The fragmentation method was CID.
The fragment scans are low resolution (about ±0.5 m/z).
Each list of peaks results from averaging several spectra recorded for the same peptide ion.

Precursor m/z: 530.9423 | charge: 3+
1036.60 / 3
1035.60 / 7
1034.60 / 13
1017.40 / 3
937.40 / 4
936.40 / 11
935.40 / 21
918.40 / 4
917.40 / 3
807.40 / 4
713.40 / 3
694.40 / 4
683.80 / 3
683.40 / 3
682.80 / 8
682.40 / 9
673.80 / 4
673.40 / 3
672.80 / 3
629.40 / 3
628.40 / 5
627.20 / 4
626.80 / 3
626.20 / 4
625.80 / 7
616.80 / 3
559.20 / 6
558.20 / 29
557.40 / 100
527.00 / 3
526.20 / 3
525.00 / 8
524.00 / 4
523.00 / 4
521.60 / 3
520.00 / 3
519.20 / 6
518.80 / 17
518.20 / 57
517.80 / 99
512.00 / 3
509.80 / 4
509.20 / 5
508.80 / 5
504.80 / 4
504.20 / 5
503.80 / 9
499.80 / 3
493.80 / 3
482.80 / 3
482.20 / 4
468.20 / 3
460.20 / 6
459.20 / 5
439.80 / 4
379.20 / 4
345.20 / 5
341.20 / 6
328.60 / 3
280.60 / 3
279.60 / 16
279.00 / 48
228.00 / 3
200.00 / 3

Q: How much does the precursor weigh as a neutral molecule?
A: Neutral mass: 1589.805 Da; formula: (m/z − 1.00728) × 3.

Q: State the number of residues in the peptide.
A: It contains 15 residues.

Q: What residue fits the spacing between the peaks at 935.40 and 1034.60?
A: A residue mass of 99.07, that of valine (V), matches the observed gap of 99.20.

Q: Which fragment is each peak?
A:
345.20,y3 +VAR
460.20,y4 +D
279.00,y5++ +P
713.40,y7 +GV
625.80,y12++
682.40,y13++ +L
341.20,b3 +NLL
628.40,b6 +TGE
439.80,b8++ +YS
935.40,b9 +G
468.20,b9++
1034.60,b10 +V
517.80,b10++
917.40,b9-H2O
557.40,y5 or b11-H2O++
525.00,prec-H2O+++
936.40,b9 isotope
1035.60,b10 isotope

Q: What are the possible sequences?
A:
* NLLTGEYSGVPDVAR: very strong, 99%

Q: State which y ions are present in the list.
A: y3, y4, y5, y7, y12 and y13.

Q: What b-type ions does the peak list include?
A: b3, b6, b8, b9 and b10.

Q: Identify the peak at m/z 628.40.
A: The ion observed at m/z 628.40 is b6. It represents the first 6 residues (NLLTGE), charge 1+.